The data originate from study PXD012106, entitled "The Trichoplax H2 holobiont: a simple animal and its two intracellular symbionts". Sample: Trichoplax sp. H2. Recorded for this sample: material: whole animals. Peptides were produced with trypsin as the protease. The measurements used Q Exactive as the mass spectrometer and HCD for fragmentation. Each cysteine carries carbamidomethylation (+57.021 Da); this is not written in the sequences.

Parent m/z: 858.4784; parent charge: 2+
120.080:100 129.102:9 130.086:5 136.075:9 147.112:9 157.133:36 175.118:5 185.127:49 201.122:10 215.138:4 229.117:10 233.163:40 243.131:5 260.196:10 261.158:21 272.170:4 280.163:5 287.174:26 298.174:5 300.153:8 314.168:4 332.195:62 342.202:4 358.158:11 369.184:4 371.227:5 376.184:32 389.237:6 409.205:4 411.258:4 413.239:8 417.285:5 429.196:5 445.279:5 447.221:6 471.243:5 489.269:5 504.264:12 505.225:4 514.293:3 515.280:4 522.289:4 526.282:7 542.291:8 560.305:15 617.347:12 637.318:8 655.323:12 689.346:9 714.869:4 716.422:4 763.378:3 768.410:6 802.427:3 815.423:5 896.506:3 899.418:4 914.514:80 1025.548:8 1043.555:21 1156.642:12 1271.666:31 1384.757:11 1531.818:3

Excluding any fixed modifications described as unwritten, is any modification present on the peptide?
No, none.

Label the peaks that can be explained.
  147.112 y1 +K
  260.196 y2 +I
  389.237 y3 +E
  504.264 y4 +D
  617.347 y5 +I
  716.422 y6 +V
  914.514 y8 +PT
  1043.555 y9 +E
  1156.642 y10 +L
  1271.666 y11 +D
  1384.757 y12 +I
  1531.818 y13 +F
  185.127 b2 +AL
  332.195 b3 +F
  445.279 b4 +I
  560.305 b5 +D
  802.427 b7 +LE
  129.102 y1-18
  130.086 y1-17
  371.227 y3-18
  896.506 y8-18
  1025.548 y9-18
  542.291 b5-18
  157.133 a2
  417.285 a4
  201.122 TV internal
  215.138 LE-28 internal
  229.117 ID internal
  233.163 LF-28 internal
  243.131 LE internal
  261.158 LF internal
  280.163 PTV-18 internal
  298.174 PTV internal
  342.202 IDL internal
  358.158 DLE internal
  376.184 FID internal
  411.258 PTVI internal
  471.243 IDLE internal
  489.269 LFID internal
  526.282 PTVID internal
  655.323 PTVIDE internal
  120.080 imm. F

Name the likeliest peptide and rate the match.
{"ALFIDLEPTVIDEIK": "very strong, 99%"}